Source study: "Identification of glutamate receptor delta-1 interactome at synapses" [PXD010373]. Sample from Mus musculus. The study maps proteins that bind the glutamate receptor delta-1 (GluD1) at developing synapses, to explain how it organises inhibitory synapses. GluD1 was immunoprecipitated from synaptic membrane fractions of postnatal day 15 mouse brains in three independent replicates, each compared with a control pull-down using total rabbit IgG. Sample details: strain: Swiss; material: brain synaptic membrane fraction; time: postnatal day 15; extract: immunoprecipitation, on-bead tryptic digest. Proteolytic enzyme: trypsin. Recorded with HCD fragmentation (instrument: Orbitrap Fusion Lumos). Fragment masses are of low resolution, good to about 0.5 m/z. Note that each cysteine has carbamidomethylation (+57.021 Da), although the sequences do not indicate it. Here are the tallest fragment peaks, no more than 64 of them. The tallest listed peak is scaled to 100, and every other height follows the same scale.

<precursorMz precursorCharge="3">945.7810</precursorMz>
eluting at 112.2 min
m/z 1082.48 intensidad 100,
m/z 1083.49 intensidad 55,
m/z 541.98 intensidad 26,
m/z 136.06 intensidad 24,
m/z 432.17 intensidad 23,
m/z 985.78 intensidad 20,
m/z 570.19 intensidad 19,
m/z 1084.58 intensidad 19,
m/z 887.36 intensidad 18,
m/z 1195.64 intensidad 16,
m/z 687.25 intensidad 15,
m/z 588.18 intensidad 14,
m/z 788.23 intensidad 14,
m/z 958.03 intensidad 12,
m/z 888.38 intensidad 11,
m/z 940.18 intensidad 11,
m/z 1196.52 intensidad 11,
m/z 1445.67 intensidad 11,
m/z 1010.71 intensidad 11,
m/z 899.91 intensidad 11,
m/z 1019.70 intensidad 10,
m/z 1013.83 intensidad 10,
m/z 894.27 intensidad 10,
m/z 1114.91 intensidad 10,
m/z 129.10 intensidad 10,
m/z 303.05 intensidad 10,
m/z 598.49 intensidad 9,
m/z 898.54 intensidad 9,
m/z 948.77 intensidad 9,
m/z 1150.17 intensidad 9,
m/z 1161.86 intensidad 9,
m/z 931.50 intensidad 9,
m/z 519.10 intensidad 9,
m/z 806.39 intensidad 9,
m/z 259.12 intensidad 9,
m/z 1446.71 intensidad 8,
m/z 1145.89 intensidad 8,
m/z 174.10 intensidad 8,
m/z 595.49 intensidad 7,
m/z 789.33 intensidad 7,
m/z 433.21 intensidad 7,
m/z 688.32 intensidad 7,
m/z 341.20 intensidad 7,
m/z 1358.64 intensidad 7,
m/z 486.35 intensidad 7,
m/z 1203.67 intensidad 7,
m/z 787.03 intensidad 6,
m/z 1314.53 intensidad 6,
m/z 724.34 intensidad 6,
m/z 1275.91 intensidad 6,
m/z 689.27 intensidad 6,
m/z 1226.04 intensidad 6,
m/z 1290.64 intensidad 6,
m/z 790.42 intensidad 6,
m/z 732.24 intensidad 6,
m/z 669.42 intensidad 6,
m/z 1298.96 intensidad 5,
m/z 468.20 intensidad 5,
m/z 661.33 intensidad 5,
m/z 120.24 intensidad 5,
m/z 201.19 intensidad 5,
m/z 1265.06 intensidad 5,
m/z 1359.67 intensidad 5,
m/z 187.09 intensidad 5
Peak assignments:
  595.49 y5
  724.34 y6 +E
  898.54 y8 +SS
  1082.48 y10 +PS
  541.98 y10^2
  1195.64 y11 +L
  598.49 y11^2
  1358.64 y12 +Y
  1445.67 y13 +S
  174.10 b1 +[+42.0106]-M
  303.05 b2 +E
  519.10 b4 +ES
  806.39 b7 +SVT
  1150.17 y22-18^2
  588.18 b5-18
  687.25 b6-18
  788.23 b7-18
  432.17 b3 or y4
  887.36 b8-18 or y16^2
  940.18 parent-18^3
  136.06 immonium Y
  688.32 b6-18 13C
  789.33 b7-18 13C
  1083.49 y10 13C
  1196.52 y11 13C
  1359.67 y12 13C
  1446.71 y13 13C
Candidate sequences: {"[+42.0106]-MEESSVTVGTIDVSYLPSSSEYSLGR": "99%"}
Chemical formula: C121H191N29O47S; Monoisotopic mass: 2834.3168 Da; Error: +1.5 ppm; Bonds covered: 11 of 25; Order not shown by the fragments: E3-S4, S5-T7, V8-V13, P17-S18, Y22-R26